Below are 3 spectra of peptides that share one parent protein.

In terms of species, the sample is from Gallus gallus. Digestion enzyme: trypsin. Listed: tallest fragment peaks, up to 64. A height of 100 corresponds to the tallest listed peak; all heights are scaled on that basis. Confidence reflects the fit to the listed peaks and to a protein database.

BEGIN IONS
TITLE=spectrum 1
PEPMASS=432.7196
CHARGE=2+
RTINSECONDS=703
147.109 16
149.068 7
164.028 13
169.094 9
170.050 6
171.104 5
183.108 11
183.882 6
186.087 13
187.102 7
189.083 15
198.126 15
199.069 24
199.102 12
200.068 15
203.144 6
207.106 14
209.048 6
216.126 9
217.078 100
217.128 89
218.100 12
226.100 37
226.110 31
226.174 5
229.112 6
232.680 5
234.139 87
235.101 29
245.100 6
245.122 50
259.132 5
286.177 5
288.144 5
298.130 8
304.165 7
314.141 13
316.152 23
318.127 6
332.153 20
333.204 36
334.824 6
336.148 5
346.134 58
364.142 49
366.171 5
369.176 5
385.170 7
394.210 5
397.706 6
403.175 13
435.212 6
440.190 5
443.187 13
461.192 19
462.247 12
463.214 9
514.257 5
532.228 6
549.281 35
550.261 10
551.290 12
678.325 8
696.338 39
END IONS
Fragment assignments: 147.109 y1; 234.139 y2; 333.204 y3; 462.247 y4; 549.281 y5; 696.338 y6; 169.094 b2; 316.152 b3; 532.228 b5; 216.126 y2-H2O; 678.325 y6-H2O; 385.170 b4-H2O; 314.141 internal-PFS-H2O; 332.153 internal-PFS; 346.134 internal-FSE-H2O; 364.142 internal-FSE; 403.175 internal-SEVS; 461.192 internal-PFSE; 463.214 internal-FSEV
Leading candidate: APFSEVSK (very strong, 99%)

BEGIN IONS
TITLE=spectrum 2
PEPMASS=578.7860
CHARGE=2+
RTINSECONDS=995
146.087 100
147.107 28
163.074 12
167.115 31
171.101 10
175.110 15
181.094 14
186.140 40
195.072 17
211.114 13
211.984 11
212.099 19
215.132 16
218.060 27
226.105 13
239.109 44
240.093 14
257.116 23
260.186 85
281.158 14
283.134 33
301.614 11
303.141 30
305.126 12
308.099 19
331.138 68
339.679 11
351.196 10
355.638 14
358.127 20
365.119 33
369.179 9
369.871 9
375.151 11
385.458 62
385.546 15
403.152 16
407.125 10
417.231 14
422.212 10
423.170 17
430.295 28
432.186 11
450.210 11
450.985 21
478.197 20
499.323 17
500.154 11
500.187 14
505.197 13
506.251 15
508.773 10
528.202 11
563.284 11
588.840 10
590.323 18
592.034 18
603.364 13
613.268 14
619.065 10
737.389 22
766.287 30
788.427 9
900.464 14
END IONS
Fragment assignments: 430.295 y4; 590.323 y5; 737.389 y6; 239.109 b2-H2O; 240.093 b2-NH3; 403.152 b3-NH3; 766.287 b6-H2O
Leading candidate: QQYFC(cam)GILK (very strong, 99%)

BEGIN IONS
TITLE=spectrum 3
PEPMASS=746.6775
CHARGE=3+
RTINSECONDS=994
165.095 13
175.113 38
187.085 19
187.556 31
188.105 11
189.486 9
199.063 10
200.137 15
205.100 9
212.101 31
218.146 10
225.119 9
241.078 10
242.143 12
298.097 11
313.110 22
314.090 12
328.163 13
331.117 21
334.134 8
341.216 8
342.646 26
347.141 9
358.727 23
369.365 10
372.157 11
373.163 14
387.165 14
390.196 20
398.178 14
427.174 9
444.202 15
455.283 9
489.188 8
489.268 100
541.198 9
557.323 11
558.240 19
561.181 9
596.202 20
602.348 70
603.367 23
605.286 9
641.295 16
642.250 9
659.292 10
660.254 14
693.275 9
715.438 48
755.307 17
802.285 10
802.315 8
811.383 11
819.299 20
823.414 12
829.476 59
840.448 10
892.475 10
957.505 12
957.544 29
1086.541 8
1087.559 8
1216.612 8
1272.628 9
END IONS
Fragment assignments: 175.113 y1; 390.196 y3; 489.268 y4; 602.348 y5; 715.438 y6; 829.476 y7; 957.544 y9; 1086.541 y10; 1272.628 y12; 331.117 b3; 444.202 b4; 558.240 b5; 659.292 b6; 819.299 b7; 373.163 y3-NH3; 187.085 y3-NH3^2; 199.063 b2-NH3; 313.110 b3-H2O; 314.090 b3-NH3; 427.174 b4-NH3; 541.198 b5-NH3; 641.295 b6-H2O; 642.250 b6-NH3; 802.285 b7-NH3; 188.105 a2; 334.134 internal-FGE; 341.216 internal-NLI; 1087.559 y10 iso1
Leading candidate: QSDINTC(cam)FGEEGANLIVQSR (very strong, 99%)

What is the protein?
Albumin (ALB, P19121).

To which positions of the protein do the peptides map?
QQYFCGILK (224-232), APFSEVSK (254-261), QSDINTCFGEEGANLIVQSR (589-608).

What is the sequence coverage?
37 of its 615 residues (6%).